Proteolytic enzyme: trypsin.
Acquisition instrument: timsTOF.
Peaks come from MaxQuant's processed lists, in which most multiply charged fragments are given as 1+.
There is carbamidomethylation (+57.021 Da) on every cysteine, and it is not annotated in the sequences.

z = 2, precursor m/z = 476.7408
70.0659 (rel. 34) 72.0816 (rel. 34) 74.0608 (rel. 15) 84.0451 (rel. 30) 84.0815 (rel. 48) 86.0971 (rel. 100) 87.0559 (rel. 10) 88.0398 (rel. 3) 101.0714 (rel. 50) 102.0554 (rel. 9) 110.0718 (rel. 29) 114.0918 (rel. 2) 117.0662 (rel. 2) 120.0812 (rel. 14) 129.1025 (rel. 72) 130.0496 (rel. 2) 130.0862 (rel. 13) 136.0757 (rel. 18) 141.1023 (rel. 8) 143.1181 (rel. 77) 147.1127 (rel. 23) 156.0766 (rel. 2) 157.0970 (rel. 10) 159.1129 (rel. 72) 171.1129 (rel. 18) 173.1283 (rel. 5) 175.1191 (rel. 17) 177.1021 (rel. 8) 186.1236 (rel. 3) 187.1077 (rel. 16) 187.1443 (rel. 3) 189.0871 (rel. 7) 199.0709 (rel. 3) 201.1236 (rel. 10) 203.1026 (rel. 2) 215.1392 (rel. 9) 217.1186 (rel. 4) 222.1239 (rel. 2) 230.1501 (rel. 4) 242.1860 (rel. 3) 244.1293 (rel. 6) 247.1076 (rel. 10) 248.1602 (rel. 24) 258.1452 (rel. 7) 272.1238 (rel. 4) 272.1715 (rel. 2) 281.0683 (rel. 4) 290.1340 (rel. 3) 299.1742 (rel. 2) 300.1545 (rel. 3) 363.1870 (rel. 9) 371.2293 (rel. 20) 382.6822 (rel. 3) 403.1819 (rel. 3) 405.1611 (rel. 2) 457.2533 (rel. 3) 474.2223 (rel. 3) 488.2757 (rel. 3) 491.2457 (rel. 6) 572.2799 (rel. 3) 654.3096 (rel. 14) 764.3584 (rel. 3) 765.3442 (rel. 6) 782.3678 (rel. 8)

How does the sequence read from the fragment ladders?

The 2+ precursor ion, m/z 476.7408, has neutral mass 951.467 Da.

y ladder from the C-terminus, baseline water + proton = 19.018:
y1 147.1127: +128.0949 = K
y2 248.1602: +101.0475 = T
y3 363.1870: +115.0268 = D
y4 491.2457: +128.0587 = Q
y5 654.3096: +163.0639 = Y
y6 782.3678: +128.0582 = Q
Subtracting the last y ion from MH+: 170.11 = tentatively A + V, or G + L/I, order unknown

b ions read from the N-terminal end; the starting point is a proton (1.007):
b2 171.1129: +170.1056 = tentatively A + V, or G + L/I, order unknown
b3 299.1742: +128.0613 = Q

The steps fix [170.1056]QYQDTK, where a mass stands for residues that they leave open.

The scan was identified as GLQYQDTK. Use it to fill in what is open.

Gap 170.1056 -> GL (170.106)
The whole peptide comes to 951.466 Da, against 951.467 measured.

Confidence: 0.99
Fragment ions: 147.1127 y1 | 248.1602 y2 | 363.1870 y3 | 491.2457 y4 | 654.3096 y5 | 782.3678 y6 | 171.1129 b2 | 299.1742 b3 | 129.1025 y1-H2O | 130.0862 y1-NH3 | 230.1501 y2-H2O | 474.2223 y4-NH3 | 764.3584 y6-H2O | 765.3442 y6-NH3 | 382.6822 y6-H2O(2+) | 572.2799 b5-H2O | 143.1181 a2 | 74.0608 imm. T | 84.0451 imm. Q-NH3 | 84.0815 imm. K-NH3 | 86.0971 imm. L/I | 88.0398 imm. D | 101.0714 imm. Q | 136.0757 imm. Y